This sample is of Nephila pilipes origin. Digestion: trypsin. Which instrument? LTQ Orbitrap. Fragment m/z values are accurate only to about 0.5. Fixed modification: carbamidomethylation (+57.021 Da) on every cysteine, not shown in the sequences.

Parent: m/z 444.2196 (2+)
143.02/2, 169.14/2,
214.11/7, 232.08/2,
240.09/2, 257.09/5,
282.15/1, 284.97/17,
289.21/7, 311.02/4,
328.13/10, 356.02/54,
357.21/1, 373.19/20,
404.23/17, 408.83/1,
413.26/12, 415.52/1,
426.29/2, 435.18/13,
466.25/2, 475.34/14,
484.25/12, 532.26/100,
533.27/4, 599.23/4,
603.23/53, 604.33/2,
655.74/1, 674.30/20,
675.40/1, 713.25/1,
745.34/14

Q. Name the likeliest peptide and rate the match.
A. AAAAAGADGGR, 99%

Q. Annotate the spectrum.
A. [(232.08, "y(2)"), (289.21, "y(3)"), (404.23, "y(4)"), (475.34, "y(5)"), (532.26, "y(6)"), (603.23, "y(7)"), (674.30, "y(8)"), (745.34, "y(9)"), (373.19, "y(9)^2"), (143.02, "b(2)"), (284.97, "b(4)"), (356.02, "b(5)"), (413.26, "b(6)"), (484.25, "b(7)"), (599.23, "b(8)"), (466.25, "b(7)-18"), (257.09, "a(4)"), (435.18, "parent-18^2"), (357.21, "b(5) iso1"), (533.27, "y(6) iso1"), (604.33, "y(7) iso1"), (675.40, "y(8) iso1")]

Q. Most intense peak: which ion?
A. Assignment for m/z 532.26: y(6), i.e. the last 6 residues (GADGGR), charge 1+.

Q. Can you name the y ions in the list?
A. y2, y3, y4, y5, y6, y7, y8 and y9.

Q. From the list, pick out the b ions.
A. b2, b4, b5, b6, b7 and b8.

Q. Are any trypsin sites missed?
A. It has none.